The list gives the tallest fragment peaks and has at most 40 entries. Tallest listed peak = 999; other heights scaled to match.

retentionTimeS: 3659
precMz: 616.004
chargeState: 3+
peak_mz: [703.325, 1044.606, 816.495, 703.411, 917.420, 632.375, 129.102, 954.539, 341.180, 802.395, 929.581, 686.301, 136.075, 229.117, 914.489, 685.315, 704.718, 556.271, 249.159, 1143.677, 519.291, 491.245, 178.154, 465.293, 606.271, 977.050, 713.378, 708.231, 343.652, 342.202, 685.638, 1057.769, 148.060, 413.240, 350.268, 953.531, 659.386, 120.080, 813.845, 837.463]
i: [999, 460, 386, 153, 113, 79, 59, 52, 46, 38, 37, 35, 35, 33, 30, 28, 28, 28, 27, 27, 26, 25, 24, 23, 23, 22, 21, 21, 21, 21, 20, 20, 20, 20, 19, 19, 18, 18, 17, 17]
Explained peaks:
y1 +E	148.06
y4 +KSQ	491.25
y5 +D	606.27
y6 +P	703.33
y7 +V	802.40
y8 +D	917.42
b5	519.29
b6 +L	632.38
b7 +A	703.41
b8 +L	816.50
b9 +L	929.58
b9^2+	465.29
b10 +D	1044.61
b11 +V	1143.68
y6-H2O	685.32
y6-NH3	686.30
y6-NH3^2+	343.65
internal LD	229.12
internal PDK	341.18
internal LLD	342.20
internal ALLD	413.24
internal PDKSQ	556.27
immonium Y	136.08
Potential peptides:
1. AGYKVLALLDVPDKSQE (prob. 99%)
Modified residues: none; Chemical formula: C83H136N20O27; Monoisotopic mass: 1844.9884 Da; Backbone bonds with an ion: 10 of 16; Protein: Golgi-resident adenosine 3',5'-bisphosphate 3'-phosphatase (BPNT2, Q2KJ53); Location: 272-288; Protein's organism: Bos taurus; Precursor neutral mass: 1844.990 Da; Order not fixed by the main ion series: A1-V5, K14-Q16

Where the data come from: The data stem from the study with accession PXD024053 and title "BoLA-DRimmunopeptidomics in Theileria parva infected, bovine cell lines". The sample comes from Bos taurus. Data were acquired on peptides that had not been treated with a protease.